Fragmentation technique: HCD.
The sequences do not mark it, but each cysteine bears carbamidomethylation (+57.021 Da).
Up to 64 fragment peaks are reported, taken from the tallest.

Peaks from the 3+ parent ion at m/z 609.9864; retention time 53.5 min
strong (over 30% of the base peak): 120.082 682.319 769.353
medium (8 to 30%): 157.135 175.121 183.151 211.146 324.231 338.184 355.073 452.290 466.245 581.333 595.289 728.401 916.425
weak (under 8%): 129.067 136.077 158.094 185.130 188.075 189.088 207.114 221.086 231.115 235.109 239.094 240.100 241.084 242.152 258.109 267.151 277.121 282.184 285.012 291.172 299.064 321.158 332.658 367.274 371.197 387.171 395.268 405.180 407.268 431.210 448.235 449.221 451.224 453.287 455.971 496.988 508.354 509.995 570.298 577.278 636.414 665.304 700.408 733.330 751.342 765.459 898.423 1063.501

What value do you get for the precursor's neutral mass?
Take the m/z, subtract 1.00728, multiply what remains by 3, and you get 1826.937 Da.

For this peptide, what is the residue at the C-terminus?
R, arginine.

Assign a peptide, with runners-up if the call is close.
LAPIIQEFFSSEQYR
Confidence in the match: 99%

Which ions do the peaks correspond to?
120.08 imm F; 136.08 imm Y; 157.14 a2; 158.09 y1-NH3; 175.12 y1; 183.15 int PI-CO; 185.13 b2; 207.11 int FS-CO; 211.15 int PI; 235.11 int FS; 240.10 int QE-H2O; 242.15 int IQ; 258.11 int QE; 277.12 int EF; 282.18 b3; 321.16 y2-NH3; 324.23 int PII; 332.66 y5-H2O 2+; 338.18 y2; 367.27 a4; 371.20 int IQE; 387.17 int QEF-H2O; 395.27 b4; 405.18 int QEF; 448.24 y3-H2O; 449.22 y3-NH3; 452.29 int PIIQ; 466.25 y3; 508.35 b5; 577.28 y4-H2O; 581.33 int PIIQE; 595.29 y4; 636.41 b6; 682.32 y5; 728.40 int PIIQEF; 751.34 y6-H2O; 765.46 b7; 769.35 y6; 916.43 y7; 1063.50 y8

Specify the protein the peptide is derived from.
3-hydroxyanthranilate 3,4-dioxygenase (HAAO, P46952), residues 141 to 155.

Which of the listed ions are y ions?
y1, y2, y3, y4, y5, y6, y7 and y8.